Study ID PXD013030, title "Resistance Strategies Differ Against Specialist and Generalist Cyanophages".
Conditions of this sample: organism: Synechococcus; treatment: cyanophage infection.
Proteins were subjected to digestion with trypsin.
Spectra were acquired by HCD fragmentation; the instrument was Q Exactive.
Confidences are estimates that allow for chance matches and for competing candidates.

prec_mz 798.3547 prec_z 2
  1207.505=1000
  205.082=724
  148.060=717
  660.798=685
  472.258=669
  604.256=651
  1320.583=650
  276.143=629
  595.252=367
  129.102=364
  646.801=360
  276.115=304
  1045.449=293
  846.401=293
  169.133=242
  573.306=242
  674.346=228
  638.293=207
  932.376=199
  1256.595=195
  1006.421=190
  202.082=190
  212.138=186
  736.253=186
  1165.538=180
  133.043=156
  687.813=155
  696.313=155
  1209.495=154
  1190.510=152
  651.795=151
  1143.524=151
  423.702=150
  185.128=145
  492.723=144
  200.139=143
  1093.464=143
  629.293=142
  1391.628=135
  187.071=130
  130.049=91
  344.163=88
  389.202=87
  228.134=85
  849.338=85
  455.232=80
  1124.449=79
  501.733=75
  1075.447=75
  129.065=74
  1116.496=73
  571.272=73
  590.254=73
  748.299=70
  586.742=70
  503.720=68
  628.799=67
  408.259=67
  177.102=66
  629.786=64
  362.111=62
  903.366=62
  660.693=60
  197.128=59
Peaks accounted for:
| m/z | ion |
|---|---|
| 148.060 | y(1) +E |
| 205.082 | y(2) +G |
| 276.115 | y(3) +A |
| 389.202 | y(4) +I |
| 1124.449 | y(11) |
| 472.258 | b(4) |
| 573.306 | b(5) +T |
| 674.346 | b(6) +T |
| 846.401 | b(8) +GD |
| 423.702 | b(8)(2+) |
| 503.720 | b(9)(2+) +C(cam) |
| 1093.464 | b(10) +S |
| 1207.505 | b(11) +N |
| 604.256 | b(11)(2+) |
| 1320.583 | b(12) +I |
| 660.798 | b(12)(2+) |
| 1391.628 | b(13) +A |
| 696.313 | b(13)(2+) |
| 130.049 | y(1)-H2O |
| 187.071 | y(2)-H2O |
| 455.232 | b(4)-NH3 |
| 1075.447 | b(10)-H2O |
| 595.252 | b(11)-H2O(2+) |
| 651.795 | b(12)-H2O(2+) |
| 129.065 | internal AG |
| 185.128 | internal IA |
| 200.139 | internal NI-CO |
| 202.082 | internal SN |
| 228.134 | internal NI |
| 344.163 | internal MP(ox)V |
| 362.111 | internal C(cam)SN |
| 133.043 | immonium C(cam) |
Best match: KMP(ox)VTTGDC(cam)SNIAGE
Conf.: probable
Molecular formula: C63H106N18O26S2
Matched intensity: 63%
Neutral mass: 1594.695 Da
Residues whose order the peaks leave open: K1-V4, G7-D8